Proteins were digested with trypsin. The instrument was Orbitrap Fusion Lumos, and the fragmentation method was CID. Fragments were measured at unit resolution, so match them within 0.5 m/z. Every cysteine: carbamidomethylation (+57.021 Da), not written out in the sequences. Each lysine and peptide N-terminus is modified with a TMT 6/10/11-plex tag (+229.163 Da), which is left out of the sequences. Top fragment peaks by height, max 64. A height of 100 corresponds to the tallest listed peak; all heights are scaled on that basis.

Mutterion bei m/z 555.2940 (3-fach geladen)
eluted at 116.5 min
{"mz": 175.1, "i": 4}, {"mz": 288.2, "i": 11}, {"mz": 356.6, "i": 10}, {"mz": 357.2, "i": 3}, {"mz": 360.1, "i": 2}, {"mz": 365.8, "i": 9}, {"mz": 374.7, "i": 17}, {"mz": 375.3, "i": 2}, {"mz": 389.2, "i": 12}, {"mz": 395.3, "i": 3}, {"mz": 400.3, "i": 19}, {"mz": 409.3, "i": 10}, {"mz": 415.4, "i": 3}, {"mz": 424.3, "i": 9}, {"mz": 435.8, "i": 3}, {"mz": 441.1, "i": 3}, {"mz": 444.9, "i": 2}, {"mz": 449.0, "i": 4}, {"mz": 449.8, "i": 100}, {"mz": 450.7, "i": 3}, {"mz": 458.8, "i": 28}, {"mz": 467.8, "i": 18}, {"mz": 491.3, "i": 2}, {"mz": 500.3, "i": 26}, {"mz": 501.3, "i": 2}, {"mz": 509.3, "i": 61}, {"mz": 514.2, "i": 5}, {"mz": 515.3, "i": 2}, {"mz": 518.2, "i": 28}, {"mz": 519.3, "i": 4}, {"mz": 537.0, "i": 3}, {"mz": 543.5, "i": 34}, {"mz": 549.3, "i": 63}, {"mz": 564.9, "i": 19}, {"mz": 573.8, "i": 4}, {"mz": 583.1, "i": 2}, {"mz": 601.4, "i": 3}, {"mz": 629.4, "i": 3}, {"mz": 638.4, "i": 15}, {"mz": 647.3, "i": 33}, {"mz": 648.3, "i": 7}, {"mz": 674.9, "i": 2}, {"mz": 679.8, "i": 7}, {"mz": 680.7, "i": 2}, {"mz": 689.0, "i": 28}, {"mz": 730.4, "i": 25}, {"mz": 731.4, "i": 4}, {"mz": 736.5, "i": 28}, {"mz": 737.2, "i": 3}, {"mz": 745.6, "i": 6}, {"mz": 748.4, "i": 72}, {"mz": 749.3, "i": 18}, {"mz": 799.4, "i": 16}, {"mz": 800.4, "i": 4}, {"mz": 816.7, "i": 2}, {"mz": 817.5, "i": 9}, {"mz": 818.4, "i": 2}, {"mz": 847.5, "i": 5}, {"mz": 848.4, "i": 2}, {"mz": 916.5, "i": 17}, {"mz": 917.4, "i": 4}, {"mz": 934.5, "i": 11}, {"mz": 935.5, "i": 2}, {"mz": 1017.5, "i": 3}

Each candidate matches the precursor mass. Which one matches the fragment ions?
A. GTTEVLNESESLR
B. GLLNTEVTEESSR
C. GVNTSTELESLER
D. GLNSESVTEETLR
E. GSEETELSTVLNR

Candidate D: GLNSESVTEETLR. Matched b and y ions per candidate: 5 for A, 4 for B, 5 for C, 19 for D and 4 for E.

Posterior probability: 0.99
Explained peaks: 175.1 = y1, 288.2 = y2, 365.8 = y6-H2O 2+ or b5 2+, 374.7 = y6 2+, 389.2 = y3, 400.3 = b2, 409.3 = b6 2+, 424.3 = y7 2+, 449.8 = b7-H2O 2+, 458.8 = b7 2+ or y8-H2O 2+, 467.8 = y8 2+, 500.3 = b8-H2O 2+ or y4-H2O, 509.3 = b8 2+, 514.2 = b3, 515.3 = b3 isotope, 518.2 = y4, 519.3 = y4 isotope, 549.3 = precursor-H2O 3+, 564.9 = b9-H2O 2+, 573.8 = b9 2+, 601.4 = b4, 638.4 = b10 2+, 647.3 = y5, 648.3 = y5 isotope, 679.8 = b11-H2O 2+, 689.0 = b11 2+, 730.4 = b5, 731.4 = b5 isotope, 736.5 = b12-H2O 2+, 748.4 = y6, 749.3 = y6 isotope, 799.4 = b6-H2O, 817.5 = b6, 818.4 = b6 isotope, 847.5 = y7, 848.4 = y7 isotope, 916.5 = b7, 934.5 = y8, 935.5 = y8 isotope, 1017.5 = b8